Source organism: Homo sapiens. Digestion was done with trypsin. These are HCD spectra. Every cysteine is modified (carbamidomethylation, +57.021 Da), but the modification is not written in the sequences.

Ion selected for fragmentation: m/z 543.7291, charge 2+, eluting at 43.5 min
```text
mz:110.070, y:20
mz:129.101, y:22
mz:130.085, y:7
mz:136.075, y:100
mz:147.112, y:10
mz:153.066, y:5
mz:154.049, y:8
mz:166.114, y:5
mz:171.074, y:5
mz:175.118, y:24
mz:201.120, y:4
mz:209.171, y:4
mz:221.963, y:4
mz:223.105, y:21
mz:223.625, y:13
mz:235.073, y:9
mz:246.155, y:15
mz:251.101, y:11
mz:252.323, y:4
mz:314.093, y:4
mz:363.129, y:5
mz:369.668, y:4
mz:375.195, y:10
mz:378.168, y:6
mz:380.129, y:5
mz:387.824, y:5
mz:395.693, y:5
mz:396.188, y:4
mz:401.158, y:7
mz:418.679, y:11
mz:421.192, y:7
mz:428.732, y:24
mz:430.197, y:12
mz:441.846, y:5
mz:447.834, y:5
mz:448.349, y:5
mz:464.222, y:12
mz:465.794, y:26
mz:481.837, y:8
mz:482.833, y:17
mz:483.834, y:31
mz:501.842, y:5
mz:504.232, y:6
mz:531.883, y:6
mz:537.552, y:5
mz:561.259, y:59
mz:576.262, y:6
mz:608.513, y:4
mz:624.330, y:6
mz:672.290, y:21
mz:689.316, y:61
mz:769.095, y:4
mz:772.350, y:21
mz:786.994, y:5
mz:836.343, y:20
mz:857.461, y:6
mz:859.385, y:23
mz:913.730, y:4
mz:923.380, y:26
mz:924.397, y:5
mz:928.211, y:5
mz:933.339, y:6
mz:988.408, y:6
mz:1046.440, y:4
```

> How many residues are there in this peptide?
Residue count: 9.

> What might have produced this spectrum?
YSM(+15.99)QGEEAR (confidence 0.99)

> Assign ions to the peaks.
136.075 immonium Y
175.118 y(1)
223.105 a(2)
235.073 internal SM(+15.99)
246.155 y(2)
251.101 b(2)
363.129 internal SM(+15.99)Q
375.195 y(3)
380.129 b(3)-H2O
418.679 y(7)++
504.232 y(4)
561.259 y(5)
672.290 y(6)-NH3
689.316 y(6)
772.350 y(7)-CH4SO
836.343 y(7)
859.385 y(8)-CH4SO
923.380 y(8)

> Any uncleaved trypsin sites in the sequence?
No site was missed.

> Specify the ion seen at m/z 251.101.
m/z 251.101 represents b(2), namely the first 2 residues (YS), charge 1+.

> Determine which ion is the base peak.
The signal at m/z 136.075 is annotated immonium Y: the immonium ion of tyrosine.